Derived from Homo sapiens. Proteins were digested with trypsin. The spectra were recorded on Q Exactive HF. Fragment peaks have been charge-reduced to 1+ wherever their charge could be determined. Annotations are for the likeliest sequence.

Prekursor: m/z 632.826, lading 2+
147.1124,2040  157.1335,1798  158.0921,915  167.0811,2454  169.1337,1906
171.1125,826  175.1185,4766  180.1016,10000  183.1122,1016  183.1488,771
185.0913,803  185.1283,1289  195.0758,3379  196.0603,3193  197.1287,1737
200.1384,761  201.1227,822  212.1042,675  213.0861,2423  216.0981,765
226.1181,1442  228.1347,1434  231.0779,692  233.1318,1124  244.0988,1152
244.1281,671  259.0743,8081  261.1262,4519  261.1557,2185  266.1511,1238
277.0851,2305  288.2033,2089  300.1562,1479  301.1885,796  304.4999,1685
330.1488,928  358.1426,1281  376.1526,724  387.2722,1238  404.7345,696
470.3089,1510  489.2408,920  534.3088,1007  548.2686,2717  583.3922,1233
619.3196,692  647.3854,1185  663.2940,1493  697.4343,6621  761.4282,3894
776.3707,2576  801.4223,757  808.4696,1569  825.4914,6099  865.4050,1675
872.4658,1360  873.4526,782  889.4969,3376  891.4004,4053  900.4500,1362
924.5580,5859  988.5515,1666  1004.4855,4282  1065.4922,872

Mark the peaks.
175.1185,y(1)
288.2033,y(2)
387.2722,y(3)
534.3088,y(4)
647.3854,y(5)
761.4282,y(6)
889.4969,y(7)
988.5515,y(8)
277.0851,b(2)
376.1526,b(3)
158.0921,y(1)-NH3
470.3089,y(4)-CH4SO
583.3922,y(5)-CH4SO
697.4343,y(6)-CH4SO
825.4914,y(7)-CH4SO
872.4658,y(7)-NH3
924.5580,y(8)-CH4SO
213.0861,b(2)-CH4SO
259.0743,b(2)-H2O
358.1426,b(3)-H2O

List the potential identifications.
#1 EM(ox)VQNLM(ox)VLR - almost certain